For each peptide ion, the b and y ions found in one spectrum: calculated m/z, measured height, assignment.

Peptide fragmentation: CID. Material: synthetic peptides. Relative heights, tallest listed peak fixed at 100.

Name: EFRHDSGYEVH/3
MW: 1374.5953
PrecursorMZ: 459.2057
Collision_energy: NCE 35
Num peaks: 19
156.077 58 y1
255.145 67 y2
277.118 17 b2
285.643 17 b4²⁺
343.156 17 b5²⁺
346.156 8 y6²⁺
384.188 17 y3
386.672 25 b6²⁺
403.669 8 y7²⁺
415.183 17 b7²⁺
433.219 17 b3
496.715 8 b8²⁺
547.251 17 y4
550.249 33 y9²⁺
561.236 100 b9²⁺
570.278 8 b4
604.273 33 y5
610.770 67 b10²⁺
691.305 33 y6

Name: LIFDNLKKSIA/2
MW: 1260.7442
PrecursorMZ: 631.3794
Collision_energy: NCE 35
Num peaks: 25
203.139 5 y2
227.175 11 b2
330.226 3 y6²⁺
374.244 3 b3
387.248 11 y7²⁺
418.266 6 y4
422.750 3 b7²⁺
444.761 3 y8²⁺
486.797 5 b8²⁺
489.271 8 b4
518.295 94 y9²⁺
530.313 21 b9²⁺
546.361 19 y5
574.837 44 y10²⁺
586.856 100 b10²⁺
603.314 42 b5
659.445 5 y6
716.398 10 b6
773.488 18 y7
844.493 5 b7
888.515 11 y8
972.588 11 b8
1035.583 26 y9
1059.620 6 b9
1148.667 3 y10

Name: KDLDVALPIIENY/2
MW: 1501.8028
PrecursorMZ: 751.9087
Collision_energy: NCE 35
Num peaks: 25
244.129 11 b2
296.124 29 y2
321.676 1 b6²⁺
357.213 29 b3
425.167 37 y3
426.745 2 b8²⁺
472.240 15 b4
483.287 2 b9²⁺
538.251 58 y4
539.829 13 b10²⁺
571.309 89 b5
604.350 18 b11²⁺
642.346 90 b6
651.335 12 y5
661.372 38 b12²⁺
755.430 32 b7
852.483 9 b8
861.472 72 y7
932.509 60 y8
965.567 77 b9
1031.577 8 y9
1078.651 100 b10
1146.604 3 y10
1207.693 56 b11
1321.736 3 b12

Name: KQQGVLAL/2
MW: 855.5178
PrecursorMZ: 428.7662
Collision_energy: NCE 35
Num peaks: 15
132.102 21 y1
203.139 42 y2
257.161 5 b2
271.158 2 b5²⁺
316.223 60 y3
327.700 6 b6²⁺
363.219 93 b7²⁺
385.219 13 b3
415.292 4 y4
442.241 2 b4
472.313 9 y5
541.309 93 b5
600.372 9 y6
654.393 79 b6
725.430 100 b7

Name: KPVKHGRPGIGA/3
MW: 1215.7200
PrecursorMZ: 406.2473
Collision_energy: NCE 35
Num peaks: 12
147.076 2 y2
325.223 2 b3
382.712 19 y8²⁺
414.235 1 y5
446.759 2 y9²⁺
453.318 4 b4
496.293 3 y10²⁺
535.833 9 b10²⁺
544.820 100 y11²⁺
564.343 5 b11²⁺
627.357 6 y7
764.416 4 y8

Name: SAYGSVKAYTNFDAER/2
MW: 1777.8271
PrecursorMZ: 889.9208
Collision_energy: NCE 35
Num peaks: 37
304.162 3 y2
375.199 17 y3
379.161 3 b4
382.701 1 b8²⁺
466.193 1 b5
490.226 4 y4
514.756 1 b10²⁺
543.746 1 y9²⁺
565.262 5 b6
571.777 52 b11²⁺
607.794 8 y10²⁺
637.294 11 y5
645.312 1 b12²⁺
657.328 3 y11²⁺
693.357 8 b7
700.844 6 y12²⁺
729.355 17 y13²⁺
738.344 4 b14²⁺
751.337 15 y6
764.394 24 b8
802.865 13 b15²⁺
810.886 51 y14²⁺
846.405 13 y15²⁺
852.385 38 y7
927.457 11 b9
1015.448 64 y8
1028.505 2 b10
1086.485 100 y9
1142.548 18 b11
1214.580 61 y10
1289.616 1 b12
1313.648 12 y11
1400.680 2 y12
1404.643 16 b13
1457.702 5 y13
1475.680 1 b14
1604.723 5 b15

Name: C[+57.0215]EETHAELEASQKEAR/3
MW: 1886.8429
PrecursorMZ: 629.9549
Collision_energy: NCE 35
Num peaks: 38
246.156 20 y2
290.081 13 b2
316.180 2 y5²⁺
329.118 5 b5²⁺
359.696 5 y6²⁺
364.637 5 b6²⁺
375.199 15 y3
395.214 45 y7²⁺
419.123 13 b3
429.158 5 b7²⁺
459.736 4 y8²⁺
485.700 13 b8²⁺
503.294 24 y4
516.278 15 y9²⁺
520.171 5 b4
550.222 15 b9²⁺
580.799 16 y10²⁺
585.740 18 b10²⁺
616.318 45 y11²⁺
657.230 9 b5
684.847 58 y12²⁺
693.286 2 b12²⁺
718.384 20 y6
728.267 7 b6
735.371 55 y13²⁺
757.333 4 b13²⁺
789.421 20 y7
799.892 100 y14²⁺
821.854 31 b14²⁺
857.309 18 b7
864.413 7 y15²⁺
918.464 7 y8
970.393 7 b8
1031.548 2 y9
1099.436 13 b9
1160.591 4 y10
1170.473 4 b10
1231.628 2 y11

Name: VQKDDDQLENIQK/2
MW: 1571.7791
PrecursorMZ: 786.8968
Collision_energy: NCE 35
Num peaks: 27
228.134 3 b2
275.171 4 y2
356.229 4 b3
388.255 4 y3
471.256 10 b4
502.298 23 y4
551.772 1 y9²⁺
586.283 14 b5
593.273 3 b10²⁺
631.341 17 y5
649.815 4 b11²⁺
673.333 100 y11²⁺
701.310 43 b6
713.844 26 b12²⁺
737.363 10 y12²⁺
744.425 14 y6
829.369 6 b7
872.484 48 y7
942.453 13 b8
987.511 22 y8
1071.495 21 b9
1102.537 20 y9
1185.538 8 b10
1217.564 45 y10
1298.622 14 b11
1345.659 34 y11
1426.681 7 b12

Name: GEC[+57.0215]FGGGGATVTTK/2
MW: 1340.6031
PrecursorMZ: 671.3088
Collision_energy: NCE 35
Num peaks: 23
248.160 5 y2
347.102 23 b3
349.208 31 y3
448.277 11 y4
494.170 11 b4
549.324 15 y5
551.192 14 b5
578.277 100 y12²⁺
608.213 10 b6
620.361 8 y6
642.798 2 y13²⁺
677.383 8 y7
722.256 4 b8
734.404 20 y8
791.426 37 y9
793.293 9 b9
848.447 84 y10
894.341 7 b10
993.409 22 b11
995.516 45 y11
1094.457 7 b12
1155.546 5 y12
1195.505 5 b13

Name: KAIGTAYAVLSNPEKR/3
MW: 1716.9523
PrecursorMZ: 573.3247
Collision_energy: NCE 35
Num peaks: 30
175.119 2 y1
200.139 1 b2
265.158 1 y4²⁺
303.214 18 y2
313.223 1 b3
365.696 2 y6²⁺
422.238 4 y7²⁺
471.293 2 b5
471.772 1 y8²⁺
507.291 2 y9²⁺
529.309 11 y4
538.311 1 b11²⁺
542.330 3 b6
588.822 2 y10²⁺
624.341 3 y11²⁺
643.352 6 y5
674.865 4 y12²⁺
703.375 31 y13²⁺
705.393 3 b7
708.380 4 b14²⁺
730.384 16 y6
759.917 62 y14²⁺
776.430 8 b8
795.436 100 y15²⁺
843.468 9 y7
875.499 11 b9
942.537 3 y8
988.583 2 b10
1013.574 1 y9
1189.658 1 b12

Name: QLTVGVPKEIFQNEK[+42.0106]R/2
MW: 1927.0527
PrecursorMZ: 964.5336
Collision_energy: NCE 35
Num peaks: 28
345.224 3 y2
499.287 1 b5
553.285 4 y8²⁺
588.310 4 y4
598.356 3 b6
665.859 19 y10²⁺
715.394 2 y11²⁺
716.369 4 y5
743.904 5 y12²⁺
792.425 1 b14²⁺
793.438 5 y13²⁺
823.504 1 b8
843.962 9 y14²⁺
863.437 11 y6
877.478 1 b15²⁺
900.504 7 y15²⁺
952.546 2 b9
976.521 8 y7
1065.630 2 b10
1105.564 8 y8
1233.659 2 y9
1330.711 100 y10
1340.757 1 b12
1429.780 3 y11
1486.801 11 y12
1583.843 2 b14
1585.870 2 y13
1686.917 1 y14

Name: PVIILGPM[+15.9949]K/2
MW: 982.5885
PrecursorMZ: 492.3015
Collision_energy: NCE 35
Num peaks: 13
197.128 38 b2
310.213 32 b3
391.201 10 y3
394.241 2 y7²⁺
423.297 37 b4
448.222 82 y4
536.381 41 b5
561.307 39 y5
593.402 6 b6
674.391 42 y6
787.475 100 y7
837.490 5 b8
886.543 5 y8

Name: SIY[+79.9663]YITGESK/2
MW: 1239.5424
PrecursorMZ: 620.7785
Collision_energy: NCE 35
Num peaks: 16
201.123 7 b2
234.145 7 y2
363.187 2 y3
420.209 19 y4
444.153 19 b3
520.720 5 y8²⁺
521.257 33 y5
577.262 4 y9²⁺
607.216 12 b4
634.341 12 y6
720.300 10 b5
797.404 25 y7
821.348 7 b6
1007.412 8 b8
1040.434 100 y8
1094.444 2 b9